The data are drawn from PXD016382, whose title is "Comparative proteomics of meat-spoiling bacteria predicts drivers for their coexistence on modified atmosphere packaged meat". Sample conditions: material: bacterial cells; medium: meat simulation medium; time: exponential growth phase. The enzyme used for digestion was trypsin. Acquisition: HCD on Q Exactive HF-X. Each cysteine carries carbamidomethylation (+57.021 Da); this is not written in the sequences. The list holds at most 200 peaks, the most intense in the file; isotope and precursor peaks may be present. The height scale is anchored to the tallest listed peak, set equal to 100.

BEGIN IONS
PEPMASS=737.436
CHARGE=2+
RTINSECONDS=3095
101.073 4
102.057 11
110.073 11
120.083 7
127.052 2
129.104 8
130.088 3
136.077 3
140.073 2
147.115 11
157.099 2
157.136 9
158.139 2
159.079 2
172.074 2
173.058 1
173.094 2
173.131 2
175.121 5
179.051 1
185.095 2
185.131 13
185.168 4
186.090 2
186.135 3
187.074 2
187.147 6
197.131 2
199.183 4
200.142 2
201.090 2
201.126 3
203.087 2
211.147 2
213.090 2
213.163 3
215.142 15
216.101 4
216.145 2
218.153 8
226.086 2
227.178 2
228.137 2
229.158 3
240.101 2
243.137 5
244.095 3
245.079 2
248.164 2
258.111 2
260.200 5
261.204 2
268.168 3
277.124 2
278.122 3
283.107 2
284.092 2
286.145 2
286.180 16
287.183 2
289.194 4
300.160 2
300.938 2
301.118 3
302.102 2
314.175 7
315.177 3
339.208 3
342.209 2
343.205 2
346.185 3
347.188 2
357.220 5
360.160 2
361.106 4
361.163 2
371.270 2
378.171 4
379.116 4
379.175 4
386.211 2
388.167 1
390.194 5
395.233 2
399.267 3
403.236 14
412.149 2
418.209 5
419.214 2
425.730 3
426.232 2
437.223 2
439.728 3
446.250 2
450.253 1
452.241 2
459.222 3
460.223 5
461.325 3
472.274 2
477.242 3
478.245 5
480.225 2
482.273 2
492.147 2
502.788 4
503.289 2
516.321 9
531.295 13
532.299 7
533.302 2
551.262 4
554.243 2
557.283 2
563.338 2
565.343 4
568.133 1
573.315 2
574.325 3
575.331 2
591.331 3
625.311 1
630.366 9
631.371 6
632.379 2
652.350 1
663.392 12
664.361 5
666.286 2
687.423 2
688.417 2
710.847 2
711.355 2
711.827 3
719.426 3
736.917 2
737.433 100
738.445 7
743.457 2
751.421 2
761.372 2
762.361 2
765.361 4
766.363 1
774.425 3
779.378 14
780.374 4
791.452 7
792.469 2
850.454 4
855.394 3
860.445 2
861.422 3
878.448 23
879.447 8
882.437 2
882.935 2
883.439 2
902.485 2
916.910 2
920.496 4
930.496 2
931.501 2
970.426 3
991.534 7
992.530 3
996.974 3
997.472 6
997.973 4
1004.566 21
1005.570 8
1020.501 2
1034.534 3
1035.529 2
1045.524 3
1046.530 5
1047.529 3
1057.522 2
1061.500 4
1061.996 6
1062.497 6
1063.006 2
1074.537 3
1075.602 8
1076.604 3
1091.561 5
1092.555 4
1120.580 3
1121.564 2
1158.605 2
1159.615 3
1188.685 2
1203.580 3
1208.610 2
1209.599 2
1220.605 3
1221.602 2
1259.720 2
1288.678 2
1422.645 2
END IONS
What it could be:
#1 TLAIAPGVVVTYNR	75%
Neutral mass: 1472.857 Da
Ions assigned: 136.077 [Imm-Y]; 175.121 [y1]; 187.147 [a2]; 197.131 [b2-H2O]; 215.142 [b2]; 216.145 [b2+i]; 268.168 [b3-H2O]; 286.180 [b3]; 287.183 [b3+i]; 371.270 [a4]; 399.267 [b4]; 502.788 [y9^2]; 503.289 [y9^2+i]; 630.366 [y12^2]; 652.350 [y5]; 737.433 [parent^2]; 751.421 [y6]; 1004.566 [y9]; 1005.570 [y9+i]; 1075.602 [y10]; 1076.604 [y10+i]; 1188.685 [y11]; 1259.720 [y12]